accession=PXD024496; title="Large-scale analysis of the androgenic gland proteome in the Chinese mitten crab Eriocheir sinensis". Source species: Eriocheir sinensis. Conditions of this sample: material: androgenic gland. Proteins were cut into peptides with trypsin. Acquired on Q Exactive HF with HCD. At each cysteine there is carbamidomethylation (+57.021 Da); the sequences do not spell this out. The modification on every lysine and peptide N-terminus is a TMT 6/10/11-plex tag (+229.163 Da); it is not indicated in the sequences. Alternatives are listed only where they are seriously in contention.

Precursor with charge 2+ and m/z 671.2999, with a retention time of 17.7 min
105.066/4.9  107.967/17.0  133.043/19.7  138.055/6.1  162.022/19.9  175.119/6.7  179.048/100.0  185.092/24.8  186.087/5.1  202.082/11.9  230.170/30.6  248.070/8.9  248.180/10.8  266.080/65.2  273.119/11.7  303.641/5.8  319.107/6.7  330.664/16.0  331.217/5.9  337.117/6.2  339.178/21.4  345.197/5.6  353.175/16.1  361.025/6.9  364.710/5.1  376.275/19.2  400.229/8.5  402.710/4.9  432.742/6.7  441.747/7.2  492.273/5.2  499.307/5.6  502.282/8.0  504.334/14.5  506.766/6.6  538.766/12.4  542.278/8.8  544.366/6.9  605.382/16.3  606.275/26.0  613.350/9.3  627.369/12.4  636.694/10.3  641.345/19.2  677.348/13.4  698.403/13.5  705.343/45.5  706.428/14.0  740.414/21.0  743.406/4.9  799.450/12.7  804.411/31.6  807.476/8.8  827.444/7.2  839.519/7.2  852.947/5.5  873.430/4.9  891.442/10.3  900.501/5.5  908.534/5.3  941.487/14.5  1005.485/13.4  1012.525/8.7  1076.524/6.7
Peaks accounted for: 179.048 [y1+]; 266.080 [y2+]; 337.117 [y3+]; 345.197 [b1+]; 606.275 [b3+]; 705.343 [b4+]; 804.411 [b5+]; 891.442 [b6+]; 1005.485 [b7+]; 1076.524 [b8+]; 248.070 [y2-H2O+]; 319.107 [y3-H2O+]; 542.278 [b3-CH4SO+]; 641.345 [b4-CH4SO+]; 740.414 [b5-CH4SO+]; 827.444 [b6-CH4SO+]; 873.430 [b6-H2O+]; 941.487 [b7-CH4SO+]; 1012.525 [b8-CH4SO+]; 677.348 [a4+]; 273.119 [internal SNA]; 133.043 [imm(C(cam))]; 230.170 [whole tag]
Plausible peptides:
1. DM[Oxidation]NVVSNASC [high]
Molecular formula: C49[13C]4H89N14[15N]O21S2
Source protein: Glyceraldehyde-3-phosphate dehydrogenase (D7RF64)
Neutral mass: 1340.585 Da
Peptide ends: one end was not made by the enzyme
Residues whose order the peaks leave open: M2-N3